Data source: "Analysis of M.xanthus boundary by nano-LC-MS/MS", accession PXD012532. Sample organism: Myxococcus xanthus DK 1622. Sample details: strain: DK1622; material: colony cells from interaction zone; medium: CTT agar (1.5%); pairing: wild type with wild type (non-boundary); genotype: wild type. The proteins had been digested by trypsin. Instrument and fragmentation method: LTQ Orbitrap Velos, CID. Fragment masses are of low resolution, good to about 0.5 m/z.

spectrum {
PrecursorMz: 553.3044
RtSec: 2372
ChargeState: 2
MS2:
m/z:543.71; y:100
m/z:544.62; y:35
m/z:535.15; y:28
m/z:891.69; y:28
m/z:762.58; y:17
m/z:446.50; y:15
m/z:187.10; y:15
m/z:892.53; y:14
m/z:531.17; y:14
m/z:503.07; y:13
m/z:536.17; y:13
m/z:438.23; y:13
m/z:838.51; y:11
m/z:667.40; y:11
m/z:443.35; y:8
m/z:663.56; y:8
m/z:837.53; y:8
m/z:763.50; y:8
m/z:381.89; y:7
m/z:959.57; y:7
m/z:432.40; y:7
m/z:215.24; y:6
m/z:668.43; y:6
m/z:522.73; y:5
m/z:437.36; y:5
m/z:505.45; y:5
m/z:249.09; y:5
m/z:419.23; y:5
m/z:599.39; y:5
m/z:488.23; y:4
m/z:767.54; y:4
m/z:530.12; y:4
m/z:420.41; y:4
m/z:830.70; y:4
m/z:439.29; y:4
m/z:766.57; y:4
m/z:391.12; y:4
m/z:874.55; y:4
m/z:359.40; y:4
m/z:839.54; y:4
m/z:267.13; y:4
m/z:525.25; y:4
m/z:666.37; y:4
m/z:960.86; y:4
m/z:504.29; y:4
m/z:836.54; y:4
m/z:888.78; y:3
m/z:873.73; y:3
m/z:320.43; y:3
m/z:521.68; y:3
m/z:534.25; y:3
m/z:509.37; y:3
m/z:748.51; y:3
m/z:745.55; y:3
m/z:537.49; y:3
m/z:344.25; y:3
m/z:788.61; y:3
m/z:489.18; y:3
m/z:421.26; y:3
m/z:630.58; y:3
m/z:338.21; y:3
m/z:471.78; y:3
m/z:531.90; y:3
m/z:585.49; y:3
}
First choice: TLEYRPQAK
ID confidence: 0.99
PTMs: none
Elemental formula: C49H80N14O15
Error: +1.3 ppm
Cleavages seen: 6 of 8
Protein match: 3-hydroxyacyl-CoA dehydrogenase (MXAN_5136, Q1D233)
Protein positions: 315-323
Species: Myxococcus xanthus
Order not shown by the fragments: P6-A8
What each peak is:
215.24  b2
344.25  b3
443.35  y4
446.50  y7^2
503.07  y8^2
599.39  y5
663.56  b5
745.55  y6-NH3
762.58  y6
763.50  y6 M+1
874.55  y7-NH3
891.69  y7
892.53  y7 M+1
959.57  b8